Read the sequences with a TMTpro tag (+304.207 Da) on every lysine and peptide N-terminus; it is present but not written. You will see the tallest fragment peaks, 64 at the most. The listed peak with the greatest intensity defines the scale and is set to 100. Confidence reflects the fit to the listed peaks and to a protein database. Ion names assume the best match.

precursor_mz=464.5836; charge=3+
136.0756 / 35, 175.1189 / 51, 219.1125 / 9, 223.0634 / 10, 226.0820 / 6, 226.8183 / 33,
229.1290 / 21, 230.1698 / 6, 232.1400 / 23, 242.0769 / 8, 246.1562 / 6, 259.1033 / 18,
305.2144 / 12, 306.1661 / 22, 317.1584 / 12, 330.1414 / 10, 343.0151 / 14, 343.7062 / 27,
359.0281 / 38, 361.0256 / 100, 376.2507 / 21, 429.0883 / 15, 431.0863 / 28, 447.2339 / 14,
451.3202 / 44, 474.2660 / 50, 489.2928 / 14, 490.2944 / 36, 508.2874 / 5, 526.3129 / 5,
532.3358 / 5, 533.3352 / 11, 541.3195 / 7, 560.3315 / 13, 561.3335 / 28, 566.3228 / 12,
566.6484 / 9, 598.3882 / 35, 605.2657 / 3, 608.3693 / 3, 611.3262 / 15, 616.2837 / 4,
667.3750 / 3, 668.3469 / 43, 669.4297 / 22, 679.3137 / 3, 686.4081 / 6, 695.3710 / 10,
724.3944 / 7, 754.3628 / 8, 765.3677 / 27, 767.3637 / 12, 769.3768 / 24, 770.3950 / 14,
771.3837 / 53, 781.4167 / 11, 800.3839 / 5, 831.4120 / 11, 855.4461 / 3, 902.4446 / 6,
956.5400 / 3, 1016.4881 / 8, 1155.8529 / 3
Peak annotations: 175.1189 y(1), 474.2660 y(4), 611.3262 y(5), 306.1661 y(5)^2+, 668.3469 y(6), 831.4120 y(7), 902.4446 y(8), 1016.4881 y(9), 376.2507 b(1), 490.2944 b(2), 561.3335 b(3), 724.3944 b(4), 781.4167 b(5), 533.3352 a(3), 136.0756 immonium Y, 305.2144 whole tag
ID: ANAYGHGIER
Confidence: 99%
Modifications: only the fixed ones
Molecular formula: C54[13C]7H95N17[15N]2O18
Calculated mass: 1390.7278 Da
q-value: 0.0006
Residues whose order the peaks leave open: G7-E9

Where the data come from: Digestion enzyme: trypsin. Tandem mass spectra were obtained on Orbitrap Fusion Lumos.